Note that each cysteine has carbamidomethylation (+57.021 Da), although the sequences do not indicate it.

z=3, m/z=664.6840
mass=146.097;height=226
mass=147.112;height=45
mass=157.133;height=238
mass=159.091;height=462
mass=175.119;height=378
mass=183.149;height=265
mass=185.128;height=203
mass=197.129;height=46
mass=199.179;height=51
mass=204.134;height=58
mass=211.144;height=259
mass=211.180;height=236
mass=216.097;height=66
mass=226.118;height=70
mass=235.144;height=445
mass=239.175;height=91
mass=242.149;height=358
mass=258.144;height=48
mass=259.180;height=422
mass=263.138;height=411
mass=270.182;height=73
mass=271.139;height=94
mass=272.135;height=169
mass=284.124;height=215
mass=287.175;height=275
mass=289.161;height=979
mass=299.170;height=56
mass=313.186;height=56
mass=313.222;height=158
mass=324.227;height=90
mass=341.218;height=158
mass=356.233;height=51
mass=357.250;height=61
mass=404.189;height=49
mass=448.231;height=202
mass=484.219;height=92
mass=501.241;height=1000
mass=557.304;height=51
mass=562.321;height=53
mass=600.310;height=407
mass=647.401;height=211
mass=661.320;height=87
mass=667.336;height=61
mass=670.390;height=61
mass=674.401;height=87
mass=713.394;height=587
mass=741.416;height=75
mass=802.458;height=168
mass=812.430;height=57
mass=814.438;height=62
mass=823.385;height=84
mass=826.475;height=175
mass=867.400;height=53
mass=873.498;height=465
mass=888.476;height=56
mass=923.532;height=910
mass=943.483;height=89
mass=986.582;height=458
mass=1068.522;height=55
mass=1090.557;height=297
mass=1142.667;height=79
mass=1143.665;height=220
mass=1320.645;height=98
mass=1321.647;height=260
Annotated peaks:
175.119 → y1
289.161 → y2
404.189 → y3
501.241 → y4
600.310 → y5
713.394 → y6
826.475 → y7
923.532 → y8
263.138 → b2
1068.522 → b9
272.135 → y2-NH3
484.219 → y4-NH3
235.144 → a2
183.149 → internal PL-CO
197.129 → internal VP
211.144 → internal PL
216.097 → internal SQ
226.118 → internal QP
258.144 → internal IGS
324.227 → internal PLL
159.091 → W immonium
First choice: VYIGSFWSQPLLVPDNR selected as M+1
Match probability: 90%
Calculated mass: 1990.0312 Da
Matched intensity: 52%
Bonds covered: 9 of 16
Protein: EH domain-containing protein 2 (EHD2, Q9NZN4)
Neutral mass: 1991.030 Da (M+1 peak)
Order not shown by the fragments: V1-Y2, I3-Q9

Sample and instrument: Material from Homo sapiens was analysed. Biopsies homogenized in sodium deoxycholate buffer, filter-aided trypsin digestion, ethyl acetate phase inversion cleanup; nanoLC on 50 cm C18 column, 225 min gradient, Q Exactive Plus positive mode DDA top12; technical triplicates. Sample conditions: material: colon mucosa biopsy; clinical group: rheumatoid arthritis, gastrointestinal healthy; method: label-free LC-MS/MS, Q Exactive Plus, positive DDA. The digesting enzyme was trypsin. These are HCD spectra.